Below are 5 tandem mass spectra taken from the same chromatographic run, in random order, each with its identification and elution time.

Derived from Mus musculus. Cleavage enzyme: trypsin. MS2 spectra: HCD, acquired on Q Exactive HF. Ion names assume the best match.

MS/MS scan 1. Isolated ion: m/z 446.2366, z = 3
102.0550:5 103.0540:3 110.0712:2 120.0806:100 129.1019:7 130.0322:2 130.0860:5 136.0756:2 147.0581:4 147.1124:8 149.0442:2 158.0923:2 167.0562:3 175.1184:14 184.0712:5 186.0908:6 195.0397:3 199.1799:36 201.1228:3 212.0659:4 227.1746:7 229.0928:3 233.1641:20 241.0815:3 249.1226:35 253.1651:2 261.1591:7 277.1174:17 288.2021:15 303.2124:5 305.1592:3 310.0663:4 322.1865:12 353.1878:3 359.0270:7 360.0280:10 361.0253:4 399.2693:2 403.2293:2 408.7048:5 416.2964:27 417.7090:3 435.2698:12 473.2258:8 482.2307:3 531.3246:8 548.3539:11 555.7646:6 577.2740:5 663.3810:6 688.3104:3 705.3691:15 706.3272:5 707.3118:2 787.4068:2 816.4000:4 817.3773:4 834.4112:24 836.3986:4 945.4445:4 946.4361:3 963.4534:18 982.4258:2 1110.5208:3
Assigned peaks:
147.1124 y1
303.2124 y2
416.2964 y3
531.3246 y4
705.3691 y5
353.1878 y5++
834.4112 y6
417.7090 y6++
963.4534 y7
482.2307 y7++
1110.5208 y8
555.7646 y8++
227.1746 b2
129.1019 y1-H2O
130.0860 y1-NH3
399.2693 y3-NH3
816.4000 y6-H2O
817.3773 y6-NH3
408.7048 y6-H2O++
945.4445 y7-H2O
473.2258 y7-H2O++
199.1799 a2
233.1641 internal-LF-CO
249.1226 internal-FE-CO
261.1591 internal-LF
277.1174 internal-FE
102.0550 Imm-E
120.0806 Imm-F
Peptide matches:
1) ILFEEC[+71.0371]DLRK | 90%
Eluted at 19.4 min

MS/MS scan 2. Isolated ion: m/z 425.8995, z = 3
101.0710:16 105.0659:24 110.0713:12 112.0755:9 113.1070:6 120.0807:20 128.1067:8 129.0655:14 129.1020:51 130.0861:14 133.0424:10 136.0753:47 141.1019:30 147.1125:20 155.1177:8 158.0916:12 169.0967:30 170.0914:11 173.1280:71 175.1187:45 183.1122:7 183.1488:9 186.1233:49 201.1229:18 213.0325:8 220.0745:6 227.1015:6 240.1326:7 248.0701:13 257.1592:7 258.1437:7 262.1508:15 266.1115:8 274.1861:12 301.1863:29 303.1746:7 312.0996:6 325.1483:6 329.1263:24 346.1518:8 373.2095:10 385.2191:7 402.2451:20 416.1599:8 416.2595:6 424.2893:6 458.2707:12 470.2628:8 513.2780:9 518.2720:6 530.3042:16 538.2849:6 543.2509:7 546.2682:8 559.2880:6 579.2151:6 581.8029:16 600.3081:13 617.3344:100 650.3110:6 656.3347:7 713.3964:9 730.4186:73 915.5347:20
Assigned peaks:
175.1187 y1
274.1861 y2
402.2451 y3
530.3042 y4
617.3344 y5
730.4186 y6
915.5347 y7
458.2707 y7++
538.2849 y8++
581.8029 y9++
201.1229 b2
546.2682 b4
158.0916 y1-NH3
257.1592 y2-NH3
385.2191 y3-NH3
513.2780 y4-NH3
600.3081 y5-NH3
713.3964 y6-NH3
183.1122 b2-H2O
173.1280 a2
518.2720 a4
220.0745 internal-SC[+57.0215]-CO
248.0701 internal-SC[+57.0215]
346.1518 internal-C[+57.0215]K[+57.0215]
101.0710 Imm-Q
133.0424 Imm-C(cam)
Peptide matches:
1) LSC[+57.0215]K[+57.0215]ISQQVR | 90%
Eluted at 11.8 min

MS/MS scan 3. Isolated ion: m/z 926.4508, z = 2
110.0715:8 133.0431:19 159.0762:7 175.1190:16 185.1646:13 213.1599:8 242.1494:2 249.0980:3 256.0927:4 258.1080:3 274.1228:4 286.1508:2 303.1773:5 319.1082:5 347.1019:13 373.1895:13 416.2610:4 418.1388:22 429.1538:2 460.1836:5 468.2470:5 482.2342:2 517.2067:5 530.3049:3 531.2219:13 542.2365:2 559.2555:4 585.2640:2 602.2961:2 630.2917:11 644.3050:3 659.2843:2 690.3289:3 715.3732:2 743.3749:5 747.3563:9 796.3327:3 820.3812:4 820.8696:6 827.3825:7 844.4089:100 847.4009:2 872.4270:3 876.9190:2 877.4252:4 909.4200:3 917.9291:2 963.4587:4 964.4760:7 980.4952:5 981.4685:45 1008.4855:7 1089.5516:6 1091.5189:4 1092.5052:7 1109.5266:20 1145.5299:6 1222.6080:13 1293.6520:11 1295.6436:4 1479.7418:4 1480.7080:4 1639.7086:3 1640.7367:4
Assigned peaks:
175.1190 y1
303.1773 y2
416.2610 y3
530.3049 y4
690.3289 y5
747.3563 y6
844.4089 y7
981.4685 y8
1109.5266 y9
1222.6080 y10
1293.6520 y11
820.3812 y13++
876.9190 y14++
213.1599 b2
373.1895 b3
559.2555 b4
630.2917 b5
743.3749 b6
1008.4855 b8
286.1508 y2-NH3
827.3825 y7-NH3
1092.5052 y9-NH3
1145.5299 b10-NH3
185.1646 a2
602.2961 a5
980.4952 a8
917.9291 precursor-NH3++
242.1494 internal-LQ
258.1080 internal-E[+57.0215]A
274.1228 internal-LC[+57.0215]
319.1082 internal-C[+57.0215]E[+57.0215]-CO
347.1019 internal-C[+57.0215]E[+57.0215]
418.1388 internal-C[+57.0215]E[+57.0215]A
429.1538 internal-PGC[+57.0215]N
460.1836 internal-LC[+57.0215]E[+57.0215]
531.2219 internal-LC[+57.0215]E[+57.0215]A
542.2365 internal-PGC[+57.0215]NI
110.0715 Imm-H
133.0431 Imm-C(cam)
877.4252 y14++ isotope
Peptide matches:
1) VLC[+57.0215]E[+57.0215]ALQHPGC[+57.0215]NIQR | 90%
Eluted at 15.1 min

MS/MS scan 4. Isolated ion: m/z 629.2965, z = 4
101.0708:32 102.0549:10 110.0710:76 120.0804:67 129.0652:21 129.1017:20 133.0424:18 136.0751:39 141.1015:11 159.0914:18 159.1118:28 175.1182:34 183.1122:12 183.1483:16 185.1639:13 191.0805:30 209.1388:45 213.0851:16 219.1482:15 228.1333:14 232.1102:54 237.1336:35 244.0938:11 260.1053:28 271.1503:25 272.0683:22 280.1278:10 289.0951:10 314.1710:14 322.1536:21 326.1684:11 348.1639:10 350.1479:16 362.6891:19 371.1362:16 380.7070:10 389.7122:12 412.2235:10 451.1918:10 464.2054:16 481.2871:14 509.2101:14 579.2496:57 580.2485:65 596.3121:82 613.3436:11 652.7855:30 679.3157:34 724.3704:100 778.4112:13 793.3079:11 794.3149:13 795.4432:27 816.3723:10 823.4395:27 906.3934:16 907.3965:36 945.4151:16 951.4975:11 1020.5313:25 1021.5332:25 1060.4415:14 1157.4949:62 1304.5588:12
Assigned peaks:
175.1182 y1
509.2101 y4
580.2485 y5
679.3157 y6
816.3723 y7
945.4151 y8
1060.4415 y9
1157.4949 y10
579.2496 y10++
1304.5588 y11
652.7855 y11++
271.1503 b3
481.2871 b5
596.3121 b6
724.3704 b7
362.6891 b7++
823.4395 b8
412.2235 b8++
951.4975 b9
464.2054 y8-H2O++
795.4432 a8
209.1388 internal-HV-CO
213.0851 internal-PD
228.1333 internal-QV
232.1102 internal-C[+57.0215]V-CO
237.1336 internal-HV
244.0938 internal-DQ
260.1053 internal-C[+57.0215]V
289.0951 internal-QC[+57.0215]
326.1684 internal-PLD
101.0708 Imm-Q
110.0710 Imm-H
120.0804 Imm-F
133.0424 Imm-C(cam)
Peptide matches:
1) GGRPLDQVQC[+57.0215]VFPDT[+27.9949]HVAC[+57.0215]SSR | 90%
Eluted at 19.5 min

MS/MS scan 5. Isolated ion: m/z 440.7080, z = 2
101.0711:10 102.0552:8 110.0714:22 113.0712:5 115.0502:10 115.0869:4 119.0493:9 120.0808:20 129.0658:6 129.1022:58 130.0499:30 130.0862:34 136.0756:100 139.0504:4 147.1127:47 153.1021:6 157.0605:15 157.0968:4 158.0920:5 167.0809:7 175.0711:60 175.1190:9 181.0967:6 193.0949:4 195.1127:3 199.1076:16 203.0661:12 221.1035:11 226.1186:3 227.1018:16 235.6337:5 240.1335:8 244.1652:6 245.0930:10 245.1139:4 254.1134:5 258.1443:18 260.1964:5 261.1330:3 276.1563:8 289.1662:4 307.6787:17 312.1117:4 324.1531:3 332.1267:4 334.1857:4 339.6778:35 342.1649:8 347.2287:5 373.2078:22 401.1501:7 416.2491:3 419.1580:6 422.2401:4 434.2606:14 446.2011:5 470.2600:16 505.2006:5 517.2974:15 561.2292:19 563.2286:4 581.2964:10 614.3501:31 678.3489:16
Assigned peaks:
147.1127 y1
260.1964 y2
347.2287 y3
434.2606 y4
581.2964 y5
678.3489 y6
339.6778 y6++
203.0661 b2
129.1022 y1-H2O
130.0862 y1-NH3
416.2491 y4-H2O
517.2974 y5-CH4SO
614.3501 y6-CH4SO
307.6787 y6-CH4SO++
175.0711 a2
332.1267 internal-SPM[+15.9949]
419.1580 internal-SPM[+15.9949]S
Peptide matches:
1) DSPM[+15.9949]SSLK | 99%
Eluted at 11.9 min